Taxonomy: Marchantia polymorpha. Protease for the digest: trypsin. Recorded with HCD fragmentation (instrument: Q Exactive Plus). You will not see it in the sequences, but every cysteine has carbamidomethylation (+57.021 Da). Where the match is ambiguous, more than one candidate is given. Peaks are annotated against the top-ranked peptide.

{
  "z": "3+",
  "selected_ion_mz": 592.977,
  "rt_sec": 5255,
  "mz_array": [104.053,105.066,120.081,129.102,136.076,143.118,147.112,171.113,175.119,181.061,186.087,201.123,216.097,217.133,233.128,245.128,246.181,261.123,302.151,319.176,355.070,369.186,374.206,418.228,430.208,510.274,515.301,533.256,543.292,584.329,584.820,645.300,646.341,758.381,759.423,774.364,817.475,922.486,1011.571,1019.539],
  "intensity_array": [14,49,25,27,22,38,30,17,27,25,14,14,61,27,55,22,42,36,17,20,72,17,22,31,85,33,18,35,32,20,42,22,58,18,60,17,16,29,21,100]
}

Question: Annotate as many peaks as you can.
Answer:
  147.112 y1
  246.181 y2
  418.228 y4
  533.256 y5
  646.341 y6
  759.423 y7
  922.486 y8
  1019.539 y9
  510.274 y9^2+
  216.097 b2
  645.300 b6
  758.381 b7
  129.102 y1-18
  186.087 GQ internal
  217.133 PF-28 internal
  233.128 PY-28 internal
  245.128 PF internal
  261.123 PY internal
  302.151 PFG internal
  374.206 IPY internal
  430.208 QPFG internal
  543.292 PFGQI internal
  120.081 Imm-F
  136.076 Imm-Y

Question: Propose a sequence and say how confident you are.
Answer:
#1 SQPFGQIPYIIDGDVK (secure, 99%)

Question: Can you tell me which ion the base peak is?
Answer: For m/z 1019.539, the assignment is y9: the last 9 residues (PYIIDGDVK), charge 1+.

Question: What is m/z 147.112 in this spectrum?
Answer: The peak at m/z 147.112 is the ion y1, which here means the last residue (K), charge 1+.

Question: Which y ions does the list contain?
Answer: y1, y2, y4, y5, y6, y7, y8 and y9.

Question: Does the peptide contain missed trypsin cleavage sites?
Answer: There are none.